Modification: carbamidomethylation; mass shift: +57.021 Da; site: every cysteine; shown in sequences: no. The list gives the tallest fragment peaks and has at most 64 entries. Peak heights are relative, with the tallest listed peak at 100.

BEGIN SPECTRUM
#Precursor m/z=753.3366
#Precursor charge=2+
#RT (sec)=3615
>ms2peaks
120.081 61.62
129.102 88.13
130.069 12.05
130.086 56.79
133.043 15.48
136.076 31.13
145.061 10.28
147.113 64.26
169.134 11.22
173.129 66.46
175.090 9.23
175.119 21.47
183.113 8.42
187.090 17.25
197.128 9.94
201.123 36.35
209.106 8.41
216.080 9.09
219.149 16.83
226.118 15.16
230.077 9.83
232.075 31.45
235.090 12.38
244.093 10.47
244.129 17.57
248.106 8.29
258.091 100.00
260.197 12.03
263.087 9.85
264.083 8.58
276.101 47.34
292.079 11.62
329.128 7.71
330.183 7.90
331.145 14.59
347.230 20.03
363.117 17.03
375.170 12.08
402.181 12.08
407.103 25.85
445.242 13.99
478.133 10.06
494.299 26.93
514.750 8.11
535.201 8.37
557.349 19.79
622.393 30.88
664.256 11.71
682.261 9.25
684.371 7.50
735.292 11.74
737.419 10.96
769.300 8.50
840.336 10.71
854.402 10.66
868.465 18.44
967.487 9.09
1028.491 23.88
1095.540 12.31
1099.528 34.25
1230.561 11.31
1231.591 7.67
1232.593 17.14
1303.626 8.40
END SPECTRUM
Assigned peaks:
| m/z | ion |
|---|---|
| 120.081 | imm(F) |
| 129.102 | y1-H2O |
| 130.086 | y1-NH3 |
| 133.043 | imm(C(cam)) |
| 145.061 | b2 |
| 147.113 | y1 |
| 173.129 | int. SI-CO |
| 183.113 | int. SI-H2O |
| 201.123 | int. SI |
| 232.075 | int. AC |
| 244.129 | int. DK |
| 248.106 | a3 |
| 258.091 | b3-H2O |
| 260.197 | y2 |
| 263.087 | int. MM |
| 264.083 | int. CM-CO |
| 276.101 | b3 |
| 292.079 | int. CM |
| 347.230 | y3 |
| 363.117 | int. MAC |
| 375.170 | int. MDK |
| 407.103 | int. CMD |
| 494.299 | y4 |
| 514.750 | y8++ |
| 535.201 | int. CMDK |
| 622.393 | y5 |
| 737.419 | y6 |
| 868.465 | y7 |
| 1028.491 | y8 |
| 1099.528 | y9 |
| 1230.561 | y10 |
Best hit: GSMMACMDKFSIK (confident)
Modifications: only the fixed ones
Elemental formula: C62H104N16O19S4
Monoisotopic mass: 1504.6546 Da
Matched intensity: 69%
Bonds covered: 11 of 12
Protein: Peptidase, M20/M25/M40 family (TDE_0654, Q73PZ1)
Position in protein: 178-190

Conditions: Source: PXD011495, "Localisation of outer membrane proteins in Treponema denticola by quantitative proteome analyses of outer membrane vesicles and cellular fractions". Sampled organism(s): Treponema denticola ATCC 35405. Label-free proteomics of Treponema denticola outer membrane vesicles and cellular fractions to localise outer membrane proteins and lipoproteins. Whole cell samples are compared with other fractions across replicates. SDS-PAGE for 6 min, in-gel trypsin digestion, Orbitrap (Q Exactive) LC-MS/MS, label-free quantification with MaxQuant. Recorded for this sample: strain: ATCC 35405. Proteolytic enzyme: trypsin. Instrument for these spectra: Q Exactive.